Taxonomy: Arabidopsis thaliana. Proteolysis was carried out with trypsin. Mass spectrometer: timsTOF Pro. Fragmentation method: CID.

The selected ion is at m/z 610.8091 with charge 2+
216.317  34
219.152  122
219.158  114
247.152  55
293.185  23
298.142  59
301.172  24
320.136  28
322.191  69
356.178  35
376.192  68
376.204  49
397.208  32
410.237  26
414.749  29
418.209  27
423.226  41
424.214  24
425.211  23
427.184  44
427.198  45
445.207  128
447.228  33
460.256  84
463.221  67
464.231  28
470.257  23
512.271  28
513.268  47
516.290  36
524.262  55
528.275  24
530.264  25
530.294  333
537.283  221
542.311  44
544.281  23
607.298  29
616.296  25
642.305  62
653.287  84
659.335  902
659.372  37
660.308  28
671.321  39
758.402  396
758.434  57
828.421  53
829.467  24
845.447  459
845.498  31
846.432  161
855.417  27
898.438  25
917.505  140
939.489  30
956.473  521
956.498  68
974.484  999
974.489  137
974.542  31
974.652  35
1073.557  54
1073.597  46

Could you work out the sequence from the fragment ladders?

Precursor at m/z 610.8091 and 2+, hence neutral mass 1219.604 Da.

y-ion series, C-terminus onward, starting at 19.018 (water plus a proton):
y2 322.191: +303.173 = a gap, perhaps F + R
y4 530.294: +208.103 = a gap, perhaps A + H
y5 659.335: +129.041 = E
y6 758.402: +99.067 = V
y7 845.447: +87.045 = S
y8 974.484: +129.037 = E
y9 1073.557: +99.073 = V
How far from the last y ion to MH+? 147.05 = F

b ions: N-terminus first, starting mass one proton (1.007):
b2 247.152: +246.145 = a gap, perhaps F + V
b3 376.192: +129.040 = E
b4 463.221: +87.029 = S

Combined: FVESVE<gap 208.103><gap 303.173>. These steps give only the mass of each gap.

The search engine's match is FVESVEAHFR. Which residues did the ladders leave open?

AH weighs 208.096, for the gap of 208.103.
FR weighs 303.170, for the gap of 303.173.
Its calculated mass is 1219.599 Da, and the precursor gives 1219.604.

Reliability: confident
Fragment assignments:
219.152: a2
247.152: b2
322.191: y2
356.178: internal AHF
376.192: b3
423.226: y7^2
445.207: b4-18
463.221: b4
513.268: y4-17
528.275: y9-18^2
530.294: y4
537.283: y9^2
544.281: b5-18
642.305: y5-17
659.335: y5
758.402: y6
828.421: y7-17
845.447: y7
956.473: y8-18
974.484: y8
1073.557: y9